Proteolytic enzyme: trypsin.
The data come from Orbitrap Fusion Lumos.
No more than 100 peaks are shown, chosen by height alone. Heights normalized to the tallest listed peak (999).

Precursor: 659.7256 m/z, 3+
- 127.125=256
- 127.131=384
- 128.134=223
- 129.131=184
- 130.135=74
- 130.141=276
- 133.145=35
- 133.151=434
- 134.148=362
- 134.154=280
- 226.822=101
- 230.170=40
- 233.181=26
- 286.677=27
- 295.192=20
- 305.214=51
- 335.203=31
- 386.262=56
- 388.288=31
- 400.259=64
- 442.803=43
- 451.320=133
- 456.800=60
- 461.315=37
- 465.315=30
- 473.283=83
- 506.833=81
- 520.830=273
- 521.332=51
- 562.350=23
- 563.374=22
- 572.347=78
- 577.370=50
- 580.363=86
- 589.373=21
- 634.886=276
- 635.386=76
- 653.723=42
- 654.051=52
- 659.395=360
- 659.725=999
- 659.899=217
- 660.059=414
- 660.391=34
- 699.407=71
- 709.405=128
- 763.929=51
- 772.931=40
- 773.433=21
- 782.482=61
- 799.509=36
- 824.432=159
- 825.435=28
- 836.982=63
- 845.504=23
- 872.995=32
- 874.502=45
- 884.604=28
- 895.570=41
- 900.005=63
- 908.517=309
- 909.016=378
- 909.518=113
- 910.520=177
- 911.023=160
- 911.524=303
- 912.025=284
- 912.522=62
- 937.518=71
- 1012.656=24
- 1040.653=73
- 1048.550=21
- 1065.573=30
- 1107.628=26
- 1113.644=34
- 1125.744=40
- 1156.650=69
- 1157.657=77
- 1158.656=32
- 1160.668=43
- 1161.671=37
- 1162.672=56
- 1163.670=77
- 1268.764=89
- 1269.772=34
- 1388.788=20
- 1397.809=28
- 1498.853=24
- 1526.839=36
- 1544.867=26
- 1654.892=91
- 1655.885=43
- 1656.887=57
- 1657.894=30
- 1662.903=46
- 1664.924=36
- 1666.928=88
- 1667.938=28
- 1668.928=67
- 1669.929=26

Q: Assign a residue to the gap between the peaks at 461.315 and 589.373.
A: The step is 128.058; glutamine (Q) has residue mass 128.059 and matches it.

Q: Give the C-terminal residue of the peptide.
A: The residue is lysine (K).

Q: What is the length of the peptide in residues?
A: It has 11 residues.

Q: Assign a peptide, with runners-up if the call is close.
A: [+304.2071]-RQPLLQIDEEK[+304.2071], 0.99

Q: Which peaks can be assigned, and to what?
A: {"451.320": "y1", "580.363": "y2", "709.405": "y3", "824.432": "y4", "937.518": "y5", "1065.573": "y6", "1388.788": "y9", "461.315": "b1", "589.373": "b2", "295.192": "b2(2+)", "799.509": "b4", "400.259": "b4(2+)", "456.800": "b5(2+)", "1040.653": "b6", "520.830": "b6(2+)", "577.370": "b7(2+)", "1268.764": "b8", "634.886": "b8(2+)", "1397.809": "b9", "699.407": "b9(2+)", "1526.839": "b10", "763.929": "b10(2+)", "562.350": "y2-H2O", "1048.550": "y6-NH3", "1498.853": "y10-H2O", "572.347": "b2-NH3", "286.677": "b2-NH3(2+)", "335.203": "b3-NH3(2+)", "782.482": "b4-NH3", "895.570": "b5-NH3", "1012.656": "a6", "653.723": "precursor-H2O(3+)", "659.725": "precursor(3+)", "305.214": "cleaved tag", "127.125": "reporter", "127.131": "reporter", "128.134": "reporter", "129.131": "reporter", "130.135": "reporter", "130.141": "reporter", "133.145": "reporter", "133.151": "reporter", "134.148": "reporter", "134.154": "reporter", "521.332": "b6(2+) 13C", "635.386": "b8(2+) 13C", "660.059": "precursor(3+) 13C", "660.391": "precursor(3+) 13C2", "825.435": "y4 13C", "1269.772": "b8 13C"}

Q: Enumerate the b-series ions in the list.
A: b1, b2, b4, b5, b6, b7, b8, b9 and b10.